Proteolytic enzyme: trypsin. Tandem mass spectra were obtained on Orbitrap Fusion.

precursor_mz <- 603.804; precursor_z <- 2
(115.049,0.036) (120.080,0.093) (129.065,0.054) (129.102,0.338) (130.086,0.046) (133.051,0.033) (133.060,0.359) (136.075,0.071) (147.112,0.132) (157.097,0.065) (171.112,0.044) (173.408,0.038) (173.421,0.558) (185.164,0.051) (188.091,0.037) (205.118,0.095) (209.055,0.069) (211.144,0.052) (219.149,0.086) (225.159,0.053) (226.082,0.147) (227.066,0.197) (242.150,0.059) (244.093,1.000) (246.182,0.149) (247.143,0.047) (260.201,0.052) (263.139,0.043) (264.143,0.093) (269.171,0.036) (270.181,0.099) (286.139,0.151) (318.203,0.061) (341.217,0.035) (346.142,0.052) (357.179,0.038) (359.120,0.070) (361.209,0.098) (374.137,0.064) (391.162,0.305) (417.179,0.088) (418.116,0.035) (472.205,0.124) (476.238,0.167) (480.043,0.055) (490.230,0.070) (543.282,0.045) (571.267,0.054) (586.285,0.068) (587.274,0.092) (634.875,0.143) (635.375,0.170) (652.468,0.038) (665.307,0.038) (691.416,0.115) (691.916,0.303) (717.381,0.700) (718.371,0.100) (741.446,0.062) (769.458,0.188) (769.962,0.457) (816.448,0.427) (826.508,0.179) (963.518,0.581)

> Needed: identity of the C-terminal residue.
Lysine (K).

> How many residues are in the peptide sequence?
It has 10 residues.

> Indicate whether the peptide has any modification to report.
None to report.

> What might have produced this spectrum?
#1 DQFVLQDDVK | 0.99

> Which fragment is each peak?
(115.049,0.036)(n/a) (120.080,0.093)(Imm-F) (129.065,0.054)(n/a) (129.102,0.338)(y1-H2O) (130.086,0.046)(y1-NH3) (133.051,0.033)(n/a) (133.060,0.359)(n/a) (136.075,0.071)(n/a) (147.112,0.132)(y1) (157.097,0.065)(n/a) (171.112,0.044)(n/a) (173.408,0.038)(n/a) (173.421,0.558)(n/a) (185.164,0.051)(n/a) (188.091,0.037)(n/a) (205.118,0.095)(n/a) (209.055,0.069)(n/a) (211.144,0.052)(n/a) (219.149,0.086)(FV-CO internal) (225.159,0.053)(n/a) (226.082,0.147)(b2-H2O) (227.066,0.197)(b2-NH3) (242.150,0.059)(LQ internal) (244.093,1.000)(b2) (246.182,0.149)(y2) (247.143,0.047)(FV internal) (260.201,0.052)(n/a) (263.139,0.043)(n/a) (264.143,0.093)(n/a) (269.171,0.036)(n/a) (270.181,0.099)(n/a) (286.139,0.151)(n/a) (318.203,0.061)(n/a) (341.217,0.035)(VLQ internal) (346.142,0.052)(n/a) (357.179,0.038)(LQD internal) (359.120,0.070)(QDD internal) (361.209,0.098)(y3) (374.137,0.064)(b3-NH3) (391.162,0.305)(b3) (417.179,0.088)(n/a) (418.116,0.035)(n/a) (472.205,0.124)(LQDD internal) (476.238,0.167)(y4) (480.043,0.055)(n/a) (490.230,0.070)(b4) (543.282,0.045)(n/a) (571.267,0.054)(n/a) (586.285,0.068)(b5-NH3) (587.274,0.092)(y5-NH3) (634.875,0.143)(n/a) (635.375,0.170)(n/a) (652.468,0.038)(n/a) (665.307,0.038)(n/a) (691.416,0.115)(n/a) (691.916,0.303)(n/a) (717.381,0.700)(y6) (718.371,0.100)(n/a) (741.446,0.062)(n/a) (769.458,0.188)(n/a) (769.962,0.457)(n/a) (816.448,0.427)(y7) (826.508,0.179)(n/a) (963.518,0.581)(y8)

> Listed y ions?
y1, y2, y3, y4, y6, y7 and y8.

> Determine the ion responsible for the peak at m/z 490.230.
Peak at m/z 490.230, assigned b4: the first 4 residues (DQFV), charge 1+.